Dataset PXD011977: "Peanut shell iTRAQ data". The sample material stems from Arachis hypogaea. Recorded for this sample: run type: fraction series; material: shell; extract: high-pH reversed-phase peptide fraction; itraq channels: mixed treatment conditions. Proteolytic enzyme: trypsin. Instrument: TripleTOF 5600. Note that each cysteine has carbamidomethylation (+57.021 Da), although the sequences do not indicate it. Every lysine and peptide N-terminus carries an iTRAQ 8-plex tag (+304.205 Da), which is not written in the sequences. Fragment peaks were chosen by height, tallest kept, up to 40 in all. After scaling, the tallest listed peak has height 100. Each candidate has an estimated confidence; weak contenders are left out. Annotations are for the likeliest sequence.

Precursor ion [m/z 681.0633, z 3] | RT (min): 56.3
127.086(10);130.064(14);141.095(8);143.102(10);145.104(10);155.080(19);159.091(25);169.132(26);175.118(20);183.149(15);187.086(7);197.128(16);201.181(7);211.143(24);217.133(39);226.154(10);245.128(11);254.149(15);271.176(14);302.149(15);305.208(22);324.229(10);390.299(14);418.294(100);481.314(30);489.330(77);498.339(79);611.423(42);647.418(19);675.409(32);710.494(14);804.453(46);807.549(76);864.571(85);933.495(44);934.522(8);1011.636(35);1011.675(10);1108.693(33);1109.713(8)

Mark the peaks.
175.118 -> y1 +R, 498.339 -> y4 +PLI, 611.423 -> y5 +L, 710.494 -> y6 +V, 807.549 -> y7 +P, 864.571 -> y8 +G, 1011.636 -> y9 +F, 1108.693 -> y10 +P, 418.294 -> b1 +I, 489.330 -> b2 +A, 675.409 -> b3 +W, 804.453 -> b4 +E, 933.495 -> b5 +E, 271.176 -> y2-NH3, 481.314 -> y4-NH3, 390.299 -> a1, 647.418 -> a3, 127.086 -> internal GP-CO, 155.080 -> internal GP, 169.132 -> internal PV-CO, 183.149 -> internal LP-CO, 197.128 -> internal PV, 211.143 -> internal LP, 217.133 -> internal PF-CO, 245.128 -> internal PF, 254.149 -> internal GPV, 302.149 -> internal PFG, 324.229 -> internal LPL, 159.091 -> imm(W)

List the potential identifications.
IAWEEPFGPVLPLIR
Confidence: firm

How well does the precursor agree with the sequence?
The computed m/z is 681.0644; the error is therefore -1.7 ppm.

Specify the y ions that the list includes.
y1, y4, y5, y6, y7, y8, y9 and y10.